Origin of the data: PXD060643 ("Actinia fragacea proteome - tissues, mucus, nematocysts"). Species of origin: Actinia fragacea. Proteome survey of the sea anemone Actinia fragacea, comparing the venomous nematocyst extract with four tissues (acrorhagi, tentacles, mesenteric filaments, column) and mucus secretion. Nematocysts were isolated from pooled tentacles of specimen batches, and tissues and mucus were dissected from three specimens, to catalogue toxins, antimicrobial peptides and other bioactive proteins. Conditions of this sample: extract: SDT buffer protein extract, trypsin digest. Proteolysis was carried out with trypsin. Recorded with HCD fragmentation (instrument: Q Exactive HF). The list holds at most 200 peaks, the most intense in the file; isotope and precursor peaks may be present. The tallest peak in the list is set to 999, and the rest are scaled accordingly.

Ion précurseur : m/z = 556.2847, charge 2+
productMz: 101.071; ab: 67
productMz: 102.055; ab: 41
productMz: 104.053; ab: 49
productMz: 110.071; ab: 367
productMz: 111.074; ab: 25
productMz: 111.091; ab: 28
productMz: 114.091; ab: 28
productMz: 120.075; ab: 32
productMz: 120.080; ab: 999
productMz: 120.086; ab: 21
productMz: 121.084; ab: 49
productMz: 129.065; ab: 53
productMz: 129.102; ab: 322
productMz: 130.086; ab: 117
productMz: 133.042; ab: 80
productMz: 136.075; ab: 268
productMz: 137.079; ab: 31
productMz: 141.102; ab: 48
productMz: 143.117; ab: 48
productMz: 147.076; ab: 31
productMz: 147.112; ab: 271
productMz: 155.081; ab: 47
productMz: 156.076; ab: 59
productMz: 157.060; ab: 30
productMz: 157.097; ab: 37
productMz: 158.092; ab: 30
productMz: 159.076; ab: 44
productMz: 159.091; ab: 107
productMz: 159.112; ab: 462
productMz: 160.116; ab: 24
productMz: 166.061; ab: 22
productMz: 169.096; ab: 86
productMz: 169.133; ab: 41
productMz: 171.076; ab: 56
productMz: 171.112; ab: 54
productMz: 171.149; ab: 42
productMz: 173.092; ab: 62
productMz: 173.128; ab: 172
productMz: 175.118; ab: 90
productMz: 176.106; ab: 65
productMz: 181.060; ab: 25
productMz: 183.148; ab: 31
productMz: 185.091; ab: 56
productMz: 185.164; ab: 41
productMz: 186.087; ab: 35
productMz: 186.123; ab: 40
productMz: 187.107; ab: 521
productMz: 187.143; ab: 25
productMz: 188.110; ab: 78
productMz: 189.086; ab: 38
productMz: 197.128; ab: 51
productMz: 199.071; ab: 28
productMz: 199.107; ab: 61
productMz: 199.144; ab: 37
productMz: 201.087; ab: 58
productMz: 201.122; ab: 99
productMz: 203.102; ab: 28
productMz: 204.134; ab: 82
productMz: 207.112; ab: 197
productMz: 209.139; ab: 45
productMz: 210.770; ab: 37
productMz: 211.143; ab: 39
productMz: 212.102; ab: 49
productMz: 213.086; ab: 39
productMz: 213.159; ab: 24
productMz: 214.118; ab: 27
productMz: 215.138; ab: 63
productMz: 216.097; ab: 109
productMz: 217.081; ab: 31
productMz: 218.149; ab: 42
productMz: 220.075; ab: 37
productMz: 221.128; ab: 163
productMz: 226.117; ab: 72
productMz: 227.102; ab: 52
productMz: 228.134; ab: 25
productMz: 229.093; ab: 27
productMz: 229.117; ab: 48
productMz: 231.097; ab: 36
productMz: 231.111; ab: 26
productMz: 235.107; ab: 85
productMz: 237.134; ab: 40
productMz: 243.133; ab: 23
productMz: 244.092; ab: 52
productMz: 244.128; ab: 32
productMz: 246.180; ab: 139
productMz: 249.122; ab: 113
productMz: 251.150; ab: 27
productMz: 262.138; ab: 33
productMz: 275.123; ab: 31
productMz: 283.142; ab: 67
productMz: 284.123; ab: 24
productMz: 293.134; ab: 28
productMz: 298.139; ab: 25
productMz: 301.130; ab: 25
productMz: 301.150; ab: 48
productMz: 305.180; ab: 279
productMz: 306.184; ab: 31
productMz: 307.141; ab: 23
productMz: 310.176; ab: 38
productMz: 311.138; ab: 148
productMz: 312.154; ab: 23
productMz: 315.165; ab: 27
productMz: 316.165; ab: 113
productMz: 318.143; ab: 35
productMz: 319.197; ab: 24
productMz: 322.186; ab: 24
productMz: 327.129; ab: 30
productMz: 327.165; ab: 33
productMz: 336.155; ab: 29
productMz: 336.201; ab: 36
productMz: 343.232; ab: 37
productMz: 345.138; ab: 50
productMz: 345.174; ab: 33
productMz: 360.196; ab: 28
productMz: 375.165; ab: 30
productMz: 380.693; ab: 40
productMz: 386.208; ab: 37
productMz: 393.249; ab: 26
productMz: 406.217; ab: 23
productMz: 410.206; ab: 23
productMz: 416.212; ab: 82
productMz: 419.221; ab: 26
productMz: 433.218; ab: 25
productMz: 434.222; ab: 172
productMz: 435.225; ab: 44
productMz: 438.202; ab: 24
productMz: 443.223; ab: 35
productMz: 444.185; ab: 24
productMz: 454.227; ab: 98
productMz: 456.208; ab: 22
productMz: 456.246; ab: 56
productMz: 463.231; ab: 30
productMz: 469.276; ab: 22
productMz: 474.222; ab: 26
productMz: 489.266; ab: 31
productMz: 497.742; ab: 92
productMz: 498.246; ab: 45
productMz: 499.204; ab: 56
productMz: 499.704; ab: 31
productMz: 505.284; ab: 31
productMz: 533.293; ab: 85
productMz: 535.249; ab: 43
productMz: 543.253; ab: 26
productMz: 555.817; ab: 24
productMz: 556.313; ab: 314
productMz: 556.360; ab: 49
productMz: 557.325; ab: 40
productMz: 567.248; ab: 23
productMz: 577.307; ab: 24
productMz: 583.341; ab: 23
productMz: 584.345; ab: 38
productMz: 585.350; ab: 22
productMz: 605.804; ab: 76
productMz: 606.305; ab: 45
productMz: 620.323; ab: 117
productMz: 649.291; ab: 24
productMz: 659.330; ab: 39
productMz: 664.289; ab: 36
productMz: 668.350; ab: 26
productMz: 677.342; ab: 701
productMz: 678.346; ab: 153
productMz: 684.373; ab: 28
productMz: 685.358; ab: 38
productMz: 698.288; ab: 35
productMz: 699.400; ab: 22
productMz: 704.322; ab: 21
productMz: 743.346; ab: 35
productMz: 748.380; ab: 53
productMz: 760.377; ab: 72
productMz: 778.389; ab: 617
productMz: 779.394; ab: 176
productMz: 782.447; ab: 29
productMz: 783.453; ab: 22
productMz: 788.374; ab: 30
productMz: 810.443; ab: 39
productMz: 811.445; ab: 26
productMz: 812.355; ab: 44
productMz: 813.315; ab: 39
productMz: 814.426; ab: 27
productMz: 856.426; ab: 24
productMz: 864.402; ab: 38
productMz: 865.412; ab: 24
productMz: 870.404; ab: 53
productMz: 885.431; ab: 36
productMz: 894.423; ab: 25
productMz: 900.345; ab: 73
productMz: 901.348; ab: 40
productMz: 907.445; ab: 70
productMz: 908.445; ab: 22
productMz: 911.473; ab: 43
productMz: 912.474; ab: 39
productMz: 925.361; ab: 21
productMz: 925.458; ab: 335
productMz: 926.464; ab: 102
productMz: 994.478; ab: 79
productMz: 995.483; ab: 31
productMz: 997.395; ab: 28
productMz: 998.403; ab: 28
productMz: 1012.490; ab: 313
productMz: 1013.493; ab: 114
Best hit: VSFTGSVETGK
ID confidence: almost certain
PTMs: none
Calculated monoisotopic mass: 1110.5557 Da
Precursor mass error: -0.8 ppm
Intensity explained: 55%
Bond coverage: 10 of 10
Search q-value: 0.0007
Order not fixed by the main ion series: none
Assigned peaks: 147.112 = y1+, 204.134 = y2+, 305.180 = y3+, 434.222 = y4+, 533.293 = y5+, 620.323 = y6+, 677.342 = y7+, 778.389 = y8+, 925.458 = y9+, 463.231 = y9++, 1012.490 = y10+, 187.107 = b2+, 129.102 = y1-H2O+, 130.086 = y1-NH3+, 186.123 = y2-H2O+, 416.212 = y4-H2O+, 659.330 = y7-H2O+, 760.377 = y8-H2O+, 380.693 = y8-H2O++, 907.445 = y9-H2O+, 454.227 = y9-H2O++, 994.478 = y10-H2O+, 497.742 = y10-H2O++, 169.096 = b2-H2O+, 316.165 = b3-H2O+, 159.112 = a2+, 159.076 = internal-TG, 201.122 = internal-VE-CO, 203.102 = internal-ET-CO, 207.112 = internal-SF-CO, 213.086 = internal-ET-H2O, 221.128 = internal-FT-CO, 226.117 = internal-GSV-H2O, 229.117 = internal-VE, 231.097 = internal-ET, 231.111 = internal-FT-H2O, 235.107 = internal-SF, 244.128 = internal-GSV, 249.122 = internal-FT, 318.143 = internal-SFT-H2O, 336.155 = internal-SFT, 345.174 = internal-TGSV, 102.055 = E immonium, 120.080 = F immonium, 121.084 = F immonium iso1, 160.116 = a2+ iso1, 188.110 = b2+ iso1, 306.184 = y3+ iso1, 435.225 = y4+ iso1, 498.246 = y10-H2O++ iso1, 678.346 = y7+ iso1, 779.394 = y8+ iso1, 908.445 = y9-H2O+ iso1, 926.464 = y9+ iso1, 995.483 = y10-H2O+ iso1, 1013.493 = y10+ iso1